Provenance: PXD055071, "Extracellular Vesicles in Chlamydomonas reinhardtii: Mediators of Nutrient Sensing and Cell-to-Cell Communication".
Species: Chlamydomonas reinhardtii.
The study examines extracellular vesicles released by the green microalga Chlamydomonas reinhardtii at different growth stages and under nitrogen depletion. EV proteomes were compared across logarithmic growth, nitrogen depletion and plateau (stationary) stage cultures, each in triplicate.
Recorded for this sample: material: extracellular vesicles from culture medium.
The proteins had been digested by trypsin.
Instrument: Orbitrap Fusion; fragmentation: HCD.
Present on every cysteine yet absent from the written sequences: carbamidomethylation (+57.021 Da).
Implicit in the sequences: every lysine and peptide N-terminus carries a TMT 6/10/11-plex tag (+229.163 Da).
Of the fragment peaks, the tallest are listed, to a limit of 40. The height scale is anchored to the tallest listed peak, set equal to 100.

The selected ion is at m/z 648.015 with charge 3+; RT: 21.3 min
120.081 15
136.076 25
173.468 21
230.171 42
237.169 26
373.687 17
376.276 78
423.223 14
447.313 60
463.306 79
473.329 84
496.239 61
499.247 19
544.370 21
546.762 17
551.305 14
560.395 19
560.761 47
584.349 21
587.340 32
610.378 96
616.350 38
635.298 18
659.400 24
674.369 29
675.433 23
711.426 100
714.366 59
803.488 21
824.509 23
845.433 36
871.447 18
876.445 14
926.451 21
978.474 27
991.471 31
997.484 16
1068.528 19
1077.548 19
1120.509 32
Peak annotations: 376.276 (y1) | 447.313 (y2) | 714.366 (b4) | 230.171 (whole tag) | 136.076 (immonium Y) | 675.433 (y4) | 926.451 (b6) | 803.488 (y6) | 560.395 (y3) | 1068.528 (b8) | 997.484 (b7) | 551.305 (b3)
Suggested sequence: GYTYPDAAAGADIAK, probability 99%
Formula: C82[13C]8H138N18[15N]2O27
Matched intensity: 29%
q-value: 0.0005
Protein match: Transmembrane copper transporter CTR1 (CTR1, Q4U0V9)
Protein's organism: Chlamydomonas reinhardtii
Measured neutral mass: 1941.023 Da